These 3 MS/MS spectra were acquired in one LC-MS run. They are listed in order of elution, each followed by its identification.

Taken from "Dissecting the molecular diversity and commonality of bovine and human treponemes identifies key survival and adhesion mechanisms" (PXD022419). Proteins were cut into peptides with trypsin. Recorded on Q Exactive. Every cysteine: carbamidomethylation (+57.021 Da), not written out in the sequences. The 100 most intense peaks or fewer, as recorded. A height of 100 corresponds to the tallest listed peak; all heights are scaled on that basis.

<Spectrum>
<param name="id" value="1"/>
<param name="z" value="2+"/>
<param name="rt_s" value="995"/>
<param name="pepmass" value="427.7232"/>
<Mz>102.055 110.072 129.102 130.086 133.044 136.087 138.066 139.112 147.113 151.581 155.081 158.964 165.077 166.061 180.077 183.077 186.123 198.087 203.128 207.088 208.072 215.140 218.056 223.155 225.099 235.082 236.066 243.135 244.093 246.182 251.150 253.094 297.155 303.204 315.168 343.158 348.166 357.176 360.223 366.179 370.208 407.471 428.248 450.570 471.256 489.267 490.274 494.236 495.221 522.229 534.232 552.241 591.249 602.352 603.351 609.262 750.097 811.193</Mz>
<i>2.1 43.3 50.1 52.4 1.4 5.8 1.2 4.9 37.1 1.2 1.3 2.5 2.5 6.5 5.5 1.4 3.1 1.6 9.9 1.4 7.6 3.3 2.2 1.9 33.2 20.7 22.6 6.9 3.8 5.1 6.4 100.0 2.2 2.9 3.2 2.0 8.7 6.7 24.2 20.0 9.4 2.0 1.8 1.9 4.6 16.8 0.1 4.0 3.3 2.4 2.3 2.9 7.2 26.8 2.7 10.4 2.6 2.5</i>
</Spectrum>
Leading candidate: DHLEGGVK
Confidence: high
Lower-ranked matches: -
Cleavages seen: 7 of 7 | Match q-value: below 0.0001
Marked peaks:
102.055  imm(E)
110.072  imm(H)
129.102  y1-H2O
130.086  y1-NH3
147.113  y1
215.140  internal-LE-CO
223.155  internal-HL-CO
225.099  a2
235.082  b2-H2O
243.135  internal-LE
244.093  internal-EGG
246.182  y2
251.150  internal-HL
253.094  b2
303.204  y3
348.166  b3-H2O
357.176  internal-LEGG
360.223  y4
366.179  b3
370.208  y7 2+
471.256  y5-H2O
489.267  y5
490.274  y5 isotope
495.221  b4
534.232  b5-H2O
552.241  b5
591.249  b6-H2O
602.352  y6
603.351  y6 isotope
609.262  b6

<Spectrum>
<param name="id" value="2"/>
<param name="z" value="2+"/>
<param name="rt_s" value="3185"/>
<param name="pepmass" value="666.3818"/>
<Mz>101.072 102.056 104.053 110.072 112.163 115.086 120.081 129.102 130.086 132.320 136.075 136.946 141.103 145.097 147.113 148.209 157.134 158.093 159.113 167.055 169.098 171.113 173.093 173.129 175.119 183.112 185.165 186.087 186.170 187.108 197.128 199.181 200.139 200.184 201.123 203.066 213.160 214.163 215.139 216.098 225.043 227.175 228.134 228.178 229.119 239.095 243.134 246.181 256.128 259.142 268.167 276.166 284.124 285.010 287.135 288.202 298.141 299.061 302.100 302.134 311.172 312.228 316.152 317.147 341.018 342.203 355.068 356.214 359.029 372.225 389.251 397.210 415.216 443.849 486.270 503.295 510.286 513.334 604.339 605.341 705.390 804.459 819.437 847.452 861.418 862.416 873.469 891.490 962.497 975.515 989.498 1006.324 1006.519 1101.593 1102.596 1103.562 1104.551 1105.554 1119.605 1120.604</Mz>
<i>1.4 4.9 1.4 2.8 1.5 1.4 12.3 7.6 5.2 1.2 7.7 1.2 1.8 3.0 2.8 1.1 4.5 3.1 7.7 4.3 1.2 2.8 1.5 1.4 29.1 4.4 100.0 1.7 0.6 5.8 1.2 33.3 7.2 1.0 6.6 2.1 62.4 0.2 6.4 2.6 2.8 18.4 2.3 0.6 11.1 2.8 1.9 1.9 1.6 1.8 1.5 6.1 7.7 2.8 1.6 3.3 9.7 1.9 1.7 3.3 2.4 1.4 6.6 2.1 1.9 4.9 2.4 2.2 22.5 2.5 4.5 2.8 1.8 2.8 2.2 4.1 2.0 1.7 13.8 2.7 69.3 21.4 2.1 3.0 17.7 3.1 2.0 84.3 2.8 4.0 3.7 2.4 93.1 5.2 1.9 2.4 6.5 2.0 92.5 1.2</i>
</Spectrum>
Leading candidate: VLLDSVTTNLTR
Confidence: high
Lower-ranked matches: -
Cleavages seen: 10 of 11 | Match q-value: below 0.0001
Marked peaks:
158.093  y1-NH3
159.113  internal-SV-CO
169.098  internal-SV-H2O
173.129  internal-VT-CO
175.119  y1
183.112  internal-VT-H2O
185.165  a2
186.170  a2 isotope
187.108  internal-SV
197.128  internal-LT-H2O
199.181  internal-LL-CO
200.139  internal-NL-CO
200.184  internal-LL-CO isotope
201.123  internal-VT
203.066  internal-DS
213.160  b2
214.163  b2 isotope
215.139  internal-LT
216.098  internal-TN
227.175  internal-LL
228.134  internal-NL
228.178  internal-LL isotope
229.119  internal-LD
259.142  y2-NH3
276.166  y2
284.124  internal-DSV-H2O
298.141  internal-LDS-H2O
302.134  internal-DSV
316.152  internal-LDS
317.147  internal-TTN
342.203  internal-LLD
372.225  y3-NH3
389.251  y3
486.270  y4-NH3
503.295  y4
604.339  y5
605.341  y5 isotope
705.390  y6
804.459  y7
891.490  y8
989.498  y9-NH3
1006.519  y9
1101.593  y10-H2O
1102.596  y10-H2O isotope
1119.605  y10
1120.604  y10 isotope

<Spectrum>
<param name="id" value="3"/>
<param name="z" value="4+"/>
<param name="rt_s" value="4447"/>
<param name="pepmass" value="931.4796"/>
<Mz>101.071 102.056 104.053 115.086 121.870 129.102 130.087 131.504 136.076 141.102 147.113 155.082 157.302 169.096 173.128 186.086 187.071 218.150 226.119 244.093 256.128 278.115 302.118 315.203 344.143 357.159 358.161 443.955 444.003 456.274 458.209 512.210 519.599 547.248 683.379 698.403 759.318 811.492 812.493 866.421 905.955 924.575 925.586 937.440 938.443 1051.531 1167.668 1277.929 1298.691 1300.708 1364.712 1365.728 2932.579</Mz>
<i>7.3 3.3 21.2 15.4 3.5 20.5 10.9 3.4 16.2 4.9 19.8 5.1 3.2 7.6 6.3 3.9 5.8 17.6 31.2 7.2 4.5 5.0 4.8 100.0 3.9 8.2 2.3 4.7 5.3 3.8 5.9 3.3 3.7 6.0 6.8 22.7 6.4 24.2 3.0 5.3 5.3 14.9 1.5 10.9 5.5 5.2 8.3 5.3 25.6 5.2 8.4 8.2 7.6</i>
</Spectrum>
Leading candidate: KIVDEILLGEGMPQMTSMTVGQPGTYQYNLIPAK
Confidence: fairly high
Lower-ranked matches: -
Cleavages seen: 10 of 33 | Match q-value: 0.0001
Marked peaks:
101.071  imm(Q)
102.056  imm(E)
104.053  imm(M)
129.102  y1-H2O
130.087  y1-NH3
136.076  imm(Y)
141.102  internal-PA-CO
147.113  y1
155.082  internal-PG
169.096  internal-PA
186.086  internal-GQ
187.071  internal-GE
218.150  y2
226.119  internal-PQ
244.093  internal-GEG
256.128  internal-PGT
278.115  internal-YN
315.203  y3
344.143  internal-VDE
357.159  internal-MPQ
358.161  internal-DEI
456.274  b4
458.209  internal-PQMT
547.248  internal-PGTYQ
698.403  b6
811.492  b7
812.493  b7 isotope
924.575  b8
925.586  b8 isotope
1167.668  b11
1298.691  b12
1364.712  y12